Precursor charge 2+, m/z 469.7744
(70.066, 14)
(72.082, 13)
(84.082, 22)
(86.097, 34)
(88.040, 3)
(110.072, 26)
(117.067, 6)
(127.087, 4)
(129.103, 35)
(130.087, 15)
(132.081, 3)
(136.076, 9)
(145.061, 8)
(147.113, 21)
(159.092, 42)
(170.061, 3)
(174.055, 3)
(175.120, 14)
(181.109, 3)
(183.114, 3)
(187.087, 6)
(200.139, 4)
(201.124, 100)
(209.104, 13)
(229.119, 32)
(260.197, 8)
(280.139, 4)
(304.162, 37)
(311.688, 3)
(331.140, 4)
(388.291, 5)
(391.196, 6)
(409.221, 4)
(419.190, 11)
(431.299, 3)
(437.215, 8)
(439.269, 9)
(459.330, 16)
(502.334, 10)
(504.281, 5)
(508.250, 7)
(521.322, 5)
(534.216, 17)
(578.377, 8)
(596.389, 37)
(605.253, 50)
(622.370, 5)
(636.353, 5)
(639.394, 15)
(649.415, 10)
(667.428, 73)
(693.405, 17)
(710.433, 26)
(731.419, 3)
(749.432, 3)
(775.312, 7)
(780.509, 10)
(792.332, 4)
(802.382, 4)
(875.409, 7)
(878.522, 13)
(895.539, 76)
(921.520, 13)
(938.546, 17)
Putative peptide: DIAHAK[Carbamyl]LK
Certainty: high
Not ruled out: none in contention
Molecular formula: C41H71N13O12
Matched intensity: 41%
Bonds covered: 6 of 7
Measured neutral mass: 937.534 Da
Fragment matches:
(70.066, 14) [unassigned]
(72.082, 13) [unassigned]
(84.082, 22) [Imm-K-NH3]
(86.097, 34) [Imm-L/I]
(88.040, 3) [a1]
(110.072, 26) [Imm-H]
(117.067, 6) [unassigned]
(127.087, 4) [unassigned]
(129.103, 35) [y1-H2O]
(130.087, 15) [y1-NH3]
(132.081, 3) [unassigned]
(136.076, 9) [unassigned]
(145.061, 8) [unassigned]
(147.113, 21) [y1]
(159.092, 42) [unassigned]
(170.061, 3) [unassigned]
(174.055, 3) [unassigned]
(175.120, 14) [unassigned]
(181.109, 3) [unassigned]
(183.114, 3) [unassigned]
(187.087, 6) [unassigned]
(200.139, 4) [unassigned]
(201.124, 100) [a2]
(209.104, 13) [unassigned]
(229.119, 32) [b2]
(260.197, 8) [y2]
(280.139, 4) [AHA internal]
(304.162, 37) [unassigned]
(311.688, 3) [y5-NH3++]
(331.140, 4) [unassigned]
(388.291, 5) [unassigned]
(391.196, 6) [unassigned]
(409.221, 4) [a4]
(419.190, 11) [unassigned]
(431.299, 3) [y3]
(437.215, 8) [b4]
(439.269, 9) [unassigned]
(459.330, 16) [unassigned]
(502.334, 10) [y4]
(504.281, 5) [unassigned]
(508.250, 7) [b5]
(521.322, 5) [unassigned]
(534.216, 17) [unassigned]
(578.377, 8) [unassigned]
(596.389, 37) [unassigned]
(605.253, 50) [unassigned]
(622.370, 5) [y5-NH3]
(636.353, 5) [unassigned]
(639.394, 15) [y5]
(649.415, 10) [unassigned]
(667.428, 73) [unassigned]
(693.405, 17) [y6-NH3]
(710.433, 26) [y6]
(731.419, 3) [unassigned]
(749.432, 3) [unassigned]
(775.312, 7) [unassigned]
(780.509, 10) [unassigned]
(792.332, 4) [unassigned]
(802.382, 4) [unassigned]
(875.409, 7) [unassigned]
(878.522, 13) [unassigned]
(895.539, 76) [unassigned]
(921.520, 13) [unassigned]
(938.546, 17) [prec]

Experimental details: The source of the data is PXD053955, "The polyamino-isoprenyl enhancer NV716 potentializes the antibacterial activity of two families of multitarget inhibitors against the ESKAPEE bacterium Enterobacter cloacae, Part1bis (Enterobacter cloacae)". Source species: Enterobacter cloacae. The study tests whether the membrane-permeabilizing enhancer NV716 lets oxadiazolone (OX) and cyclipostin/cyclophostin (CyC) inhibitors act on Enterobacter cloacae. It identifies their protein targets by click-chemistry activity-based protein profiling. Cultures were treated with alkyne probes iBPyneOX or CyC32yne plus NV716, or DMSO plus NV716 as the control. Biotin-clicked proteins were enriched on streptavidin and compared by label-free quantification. Sample details: strain: ATCC 23355; material: cell lysate; extract: streptavidin enrichment of click-labelled proteins. Cleaved with trypsin. Instrument for these spectra: Q Exactive Plus. Fragment peaks have been charge-reduced to 1+ wherever their charge could be determined.